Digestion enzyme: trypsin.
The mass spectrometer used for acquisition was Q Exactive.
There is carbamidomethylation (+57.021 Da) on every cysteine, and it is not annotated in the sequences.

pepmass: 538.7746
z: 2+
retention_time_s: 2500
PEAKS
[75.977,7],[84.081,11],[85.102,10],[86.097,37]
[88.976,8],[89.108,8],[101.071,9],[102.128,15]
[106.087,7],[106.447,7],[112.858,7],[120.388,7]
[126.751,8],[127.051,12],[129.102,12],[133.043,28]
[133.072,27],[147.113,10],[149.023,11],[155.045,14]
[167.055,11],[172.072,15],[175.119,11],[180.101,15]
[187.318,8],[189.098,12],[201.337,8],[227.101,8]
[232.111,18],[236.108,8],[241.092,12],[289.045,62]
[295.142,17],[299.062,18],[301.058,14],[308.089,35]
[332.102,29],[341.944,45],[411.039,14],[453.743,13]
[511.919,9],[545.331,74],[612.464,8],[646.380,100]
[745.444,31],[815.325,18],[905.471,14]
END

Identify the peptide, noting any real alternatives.
* GNCVTPTSLK, 0.99

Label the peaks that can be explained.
[(147.113, "y1"), (545.331, "y5"), (646.380, "y6"), (745.444, "y7"), (905.471, "y8"), (172.072, "b2"), (332.102, "b3"), (129.102, "y1-H2O"), (155.045, "b2-NH3"), (84.081, "imm(K-NH3)"), (86.097, "imm(L/I)"), (133.043, "imm(C(cam))")]